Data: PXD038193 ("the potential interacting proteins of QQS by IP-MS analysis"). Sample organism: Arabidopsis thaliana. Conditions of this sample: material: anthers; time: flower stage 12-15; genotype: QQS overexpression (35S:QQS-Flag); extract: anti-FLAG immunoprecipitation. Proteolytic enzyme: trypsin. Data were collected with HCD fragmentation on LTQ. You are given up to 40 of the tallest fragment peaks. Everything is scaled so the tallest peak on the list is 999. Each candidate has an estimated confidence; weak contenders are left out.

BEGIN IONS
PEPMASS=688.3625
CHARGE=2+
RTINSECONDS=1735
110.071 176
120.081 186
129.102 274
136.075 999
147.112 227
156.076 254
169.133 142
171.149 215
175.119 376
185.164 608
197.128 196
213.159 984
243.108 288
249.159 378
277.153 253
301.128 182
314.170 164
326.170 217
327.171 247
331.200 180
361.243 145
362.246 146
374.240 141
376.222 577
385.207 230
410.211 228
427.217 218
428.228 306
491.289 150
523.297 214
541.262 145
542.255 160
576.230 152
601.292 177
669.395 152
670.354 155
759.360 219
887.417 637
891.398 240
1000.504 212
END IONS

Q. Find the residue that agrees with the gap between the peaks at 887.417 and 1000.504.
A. Subtraction gives 113.087, which matches the residue mass of leucine or isoleucine (L/I) (113.084).

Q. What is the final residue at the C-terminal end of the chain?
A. Histidine, symbol H.

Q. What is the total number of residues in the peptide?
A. Number of residues: 14.

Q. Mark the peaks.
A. 156.076 -> y1 | 243.108 -> y2 | 601.292 -> y6 | 759.360 -> y8 | 887.417 -> y10 | 1000.504 -> y11 | 213.159 -> b2 | 376.222 -> b3 | 185.164 -> a2 | 249.159 -> internal LY-CO | 277.153 -> internal LY | 110.071 -> imm H | 136.075 -> imm Y

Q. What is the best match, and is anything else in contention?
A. VLYLGAASGTTVSH
Match probability: 0.99